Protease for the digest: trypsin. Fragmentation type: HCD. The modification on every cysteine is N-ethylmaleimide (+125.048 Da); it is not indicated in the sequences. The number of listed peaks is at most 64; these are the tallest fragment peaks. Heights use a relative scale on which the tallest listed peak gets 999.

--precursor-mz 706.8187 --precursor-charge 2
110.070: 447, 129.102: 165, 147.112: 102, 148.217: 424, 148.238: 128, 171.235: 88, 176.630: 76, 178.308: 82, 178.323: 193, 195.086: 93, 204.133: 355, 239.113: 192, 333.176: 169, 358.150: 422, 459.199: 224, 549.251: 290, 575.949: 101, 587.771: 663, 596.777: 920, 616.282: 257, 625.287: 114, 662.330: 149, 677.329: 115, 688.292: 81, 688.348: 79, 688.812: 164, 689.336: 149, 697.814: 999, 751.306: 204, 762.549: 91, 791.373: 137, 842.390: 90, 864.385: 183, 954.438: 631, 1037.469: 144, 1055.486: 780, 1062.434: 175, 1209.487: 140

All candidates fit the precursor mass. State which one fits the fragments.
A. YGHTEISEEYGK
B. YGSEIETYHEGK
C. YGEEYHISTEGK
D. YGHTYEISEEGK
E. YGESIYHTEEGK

Pick D, YGHTYEISEEGK. Number of matched b and y ions: 9 for A, 6 for B, 6 for C, 14 for D and 6 for E.

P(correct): 0.99
Annotated peaks: {"imm(H)": 110.070, "y1-H2O": 129.102, "y1": 147.112, "internal GH": 195.086, "y2": 204.133, "internal HT": 239.113, "y3": 333.176, "b3": 358.150, "b4": 459.199, "y5": 549.251, "y10-H2O²⁺": 587.771, "y10²⁺": 596.777, "y11-H2O²⁺": 616.282, "y11²⁺": 625.287, "y6": 662.330, "parent-H2O²⁺": 697.814, "b6": 751.306, "y7": 791.373, "b7": 864.385, "y8": 954.438, "y9-H2O": 1037.469, "y9": 1055.486}